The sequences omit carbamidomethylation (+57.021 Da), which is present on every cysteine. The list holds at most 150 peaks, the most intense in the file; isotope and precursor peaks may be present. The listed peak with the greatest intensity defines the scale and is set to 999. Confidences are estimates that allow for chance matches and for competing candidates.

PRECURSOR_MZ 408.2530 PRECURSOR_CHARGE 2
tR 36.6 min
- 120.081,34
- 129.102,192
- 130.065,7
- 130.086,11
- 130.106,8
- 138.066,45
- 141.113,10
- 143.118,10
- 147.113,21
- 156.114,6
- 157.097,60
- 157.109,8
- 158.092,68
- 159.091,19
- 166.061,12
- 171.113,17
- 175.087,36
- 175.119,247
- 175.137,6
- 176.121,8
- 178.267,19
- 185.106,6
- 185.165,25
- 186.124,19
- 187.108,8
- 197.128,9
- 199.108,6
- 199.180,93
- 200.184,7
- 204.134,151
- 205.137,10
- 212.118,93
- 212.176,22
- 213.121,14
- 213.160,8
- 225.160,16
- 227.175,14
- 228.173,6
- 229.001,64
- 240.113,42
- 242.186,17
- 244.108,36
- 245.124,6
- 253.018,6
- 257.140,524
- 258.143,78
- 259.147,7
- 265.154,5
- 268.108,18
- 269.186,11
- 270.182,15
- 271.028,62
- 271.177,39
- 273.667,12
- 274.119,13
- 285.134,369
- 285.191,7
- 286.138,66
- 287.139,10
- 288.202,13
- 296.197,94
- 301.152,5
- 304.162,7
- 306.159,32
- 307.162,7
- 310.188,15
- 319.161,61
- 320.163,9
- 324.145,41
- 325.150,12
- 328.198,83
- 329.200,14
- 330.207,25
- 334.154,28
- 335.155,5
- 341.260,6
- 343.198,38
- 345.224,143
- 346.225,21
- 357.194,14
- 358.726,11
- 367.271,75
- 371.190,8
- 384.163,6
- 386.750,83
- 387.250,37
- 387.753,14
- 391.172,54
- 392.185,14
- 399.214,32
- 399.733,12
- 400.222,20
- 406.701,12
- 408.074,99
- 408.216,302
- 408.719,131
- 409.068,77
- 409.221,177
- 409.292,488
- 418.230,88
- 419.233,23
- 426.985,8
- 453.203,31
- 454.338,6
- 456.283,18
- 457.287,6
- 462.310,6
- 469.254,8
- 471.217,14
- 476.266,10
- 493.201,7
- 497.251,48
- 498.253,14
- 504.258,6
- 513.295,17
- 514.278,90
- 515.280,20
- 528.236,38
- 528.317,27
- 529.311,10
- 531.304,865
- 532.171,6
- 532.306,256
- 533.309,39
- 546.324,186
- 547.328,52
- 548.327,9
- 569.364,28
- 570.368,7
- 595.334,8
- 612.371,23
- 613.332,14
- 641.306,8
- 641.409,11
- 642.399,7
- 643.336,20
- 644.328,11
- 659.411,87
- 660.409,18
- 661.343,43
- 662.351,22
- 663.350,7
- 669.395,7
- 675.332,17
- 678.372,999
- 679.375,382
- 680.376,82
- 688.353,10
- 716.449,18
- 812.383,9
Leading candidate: (+43.01)-LIKVDGK [probable, 85%]
Monoisotopic mass: 814.4913 Da | Mass error: +0.2 ppm | Cleavages seen: 6 of 6 | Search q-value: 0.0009 | Neutral mass: 814.491 Da | Stretches of unproven order: none
Matched peaks:
ion	m/z
a1	129.102
y1-NH3	130.086
a1 iso1	130.106
y1	147.113
b1	157.097
y2-H2O	186.124
y2-NH3	187.108
y2	204.134
y2 iso1	205.137
a2	242.186
y5-NH3²⁺	265.154
b2	270.182
y5²⁺	273.667
y3-H2O	301.152
y3	319.161
y3 iso1	320.163
y6²⁺	330.207
y4-H2O	400.222
y4	418.230
y4 iso1	419.233
y5-H2O	528.317
y5	546.324
y5 iso1	547.328
y5 iso2	548.327
b5	612.371
y6	659.411
y6 iso1	660.409
b6	669.395

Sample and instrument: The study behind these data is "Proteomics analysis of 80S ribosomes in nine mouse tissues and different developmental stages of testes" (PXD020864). The sample analysed here came from Mus musculus. The study profiles the protein composition of 80S monosomes purified from nine adult mouse tissues to look for tissue-specific ribosome heterogeneity. It also profiles testes at 1, 2, 3 and 4 weeks after birth to follow ribosome composition during testis development. Protein digestion was performed with trypsin. Data were collected with HCD fragmentation on Orbitrap Fusion Lumos.